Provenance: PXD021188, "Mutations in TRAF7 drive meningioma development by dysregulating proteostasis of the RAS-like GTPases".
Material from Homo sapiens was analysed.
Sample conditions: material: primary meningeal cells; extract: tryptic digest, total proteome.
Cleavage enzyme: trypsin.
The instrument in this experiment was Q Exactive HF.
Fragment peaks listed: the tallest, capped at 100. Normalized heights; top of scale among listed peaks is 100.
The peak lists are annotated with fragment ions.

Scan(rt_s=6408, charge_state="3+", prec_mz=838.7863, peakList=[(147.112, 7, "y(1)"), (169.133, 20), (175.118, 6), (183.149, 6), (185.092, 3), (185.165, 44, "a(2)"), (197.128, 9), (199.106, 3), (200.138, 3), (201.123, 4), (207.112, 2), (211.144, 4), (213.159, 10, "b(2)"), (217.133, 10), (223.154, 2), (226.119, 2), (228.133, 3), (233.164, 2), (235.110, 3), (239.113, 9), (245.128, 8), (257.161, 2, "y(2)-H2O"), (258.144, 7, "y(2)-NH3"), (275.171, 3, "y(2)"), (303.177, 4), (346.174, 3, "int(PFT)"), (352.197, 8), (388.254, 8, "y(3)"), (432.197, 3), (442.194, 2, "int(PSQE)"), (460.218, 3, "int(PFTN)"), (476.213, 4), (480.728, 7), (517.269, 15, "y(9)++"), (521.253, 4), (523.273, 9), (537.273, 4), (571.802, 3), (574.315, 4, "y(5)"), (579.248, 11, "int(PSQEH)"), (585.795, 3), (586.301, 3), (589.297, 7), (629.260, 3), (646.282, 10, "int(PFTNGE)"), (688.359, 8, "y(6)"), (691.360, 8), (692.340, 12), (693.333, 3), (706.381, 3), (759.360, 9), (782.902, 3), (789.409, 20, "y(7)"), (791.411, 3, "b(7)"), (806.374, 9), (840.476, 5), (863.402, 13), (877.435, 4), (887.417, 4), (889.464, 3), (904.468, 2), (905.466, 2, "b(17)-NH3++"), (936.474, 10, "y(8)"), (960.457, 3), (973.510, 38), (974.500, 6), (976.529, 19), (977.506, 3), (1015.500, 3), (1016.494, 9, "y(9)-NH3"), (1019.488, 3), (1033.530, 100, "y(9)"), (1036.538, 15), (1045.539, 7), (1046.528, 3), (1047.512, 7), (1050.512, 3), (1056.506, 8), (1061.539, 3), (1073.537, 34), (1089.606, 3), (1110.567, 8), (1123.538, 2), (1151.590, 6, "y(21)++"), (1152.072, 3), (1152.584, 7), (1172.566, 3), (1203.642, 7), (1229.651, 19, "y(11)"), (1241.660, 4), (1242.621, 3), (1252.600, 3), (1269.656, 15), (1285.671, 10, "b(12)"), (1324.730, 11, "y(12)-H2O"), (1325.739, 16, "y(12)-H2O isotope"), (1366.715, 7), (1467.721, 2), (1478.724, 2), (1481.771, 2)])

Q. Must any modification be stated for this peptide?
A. No, there is none to report.

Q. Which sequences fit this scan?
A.
#1 VIPSQEHLNGPLPVPFTNGEIQK | confident, 99%

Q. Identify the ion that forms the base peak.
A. The peak at m/z 1033.530 is the ion y(9), which here means the last 9 residues (PFTNGEIQK), charge 1+.

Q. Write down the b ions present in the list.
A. b2, b7 and b12.

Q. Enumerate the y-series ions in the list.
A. y1, y2, y3, y5, y6, y7, y8, y9, y11 and y21.